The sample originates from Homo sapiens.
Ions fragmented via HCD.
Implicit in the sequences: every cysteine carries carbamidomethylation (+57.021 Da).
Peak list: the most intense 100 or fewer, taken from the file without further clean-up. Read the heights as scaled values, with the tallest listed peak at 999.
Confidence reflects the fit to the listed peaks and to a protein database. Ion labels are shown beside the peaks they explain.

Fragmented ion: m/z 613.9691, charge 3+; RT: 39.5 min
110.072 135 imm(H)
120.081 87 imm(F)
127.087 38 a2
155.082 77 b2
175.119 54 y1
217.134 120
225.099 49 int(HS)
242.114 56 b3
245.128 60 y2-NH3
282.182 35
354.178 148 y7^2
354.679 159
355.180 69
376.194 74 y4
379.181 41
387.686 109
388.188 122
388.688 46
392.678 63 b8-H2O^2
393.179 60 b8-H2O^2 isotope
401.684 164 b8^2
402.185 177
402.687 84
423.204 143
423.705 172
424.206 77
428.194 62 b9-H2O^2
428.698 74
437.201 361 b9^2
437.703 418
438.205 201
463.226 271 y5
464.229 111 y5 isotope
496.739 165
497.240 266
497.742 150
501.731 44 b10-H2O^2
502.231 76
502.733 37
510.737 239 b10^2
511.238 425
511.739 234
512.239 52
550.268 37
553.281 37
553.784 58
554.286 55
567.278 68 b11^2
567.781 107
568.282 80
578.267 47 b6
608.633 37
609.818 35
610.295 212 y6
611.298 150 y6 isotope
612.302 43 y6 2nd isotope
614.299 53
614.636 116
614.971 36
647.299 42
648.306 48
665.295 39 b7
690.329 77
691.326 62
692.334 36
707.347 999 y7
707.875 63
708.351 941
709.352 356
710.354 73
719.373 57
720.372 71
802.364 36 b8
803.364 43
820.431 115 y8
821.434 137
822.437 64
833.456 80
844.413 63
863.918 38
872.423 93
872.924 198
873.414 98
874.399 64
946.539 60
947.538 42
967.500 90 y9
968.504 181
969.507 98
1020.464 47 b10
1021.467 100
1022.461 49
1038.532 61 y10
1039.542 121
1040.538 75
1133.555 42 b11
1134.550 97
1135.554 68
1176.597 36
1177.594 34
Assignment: PGSAQHSHAFLPFSGGSR (confidence 99%)
Mods: none
Monoisotopic mass: 1838.8812 Da
Mass error: +2.3 ppm
Explained intensity: 35%
Backbone bonds with an ion: 12 of 17
Observed mass: 1838.885 Da
Residues whose order the peaks leave open: P1-G2, A4-H6, G15-S17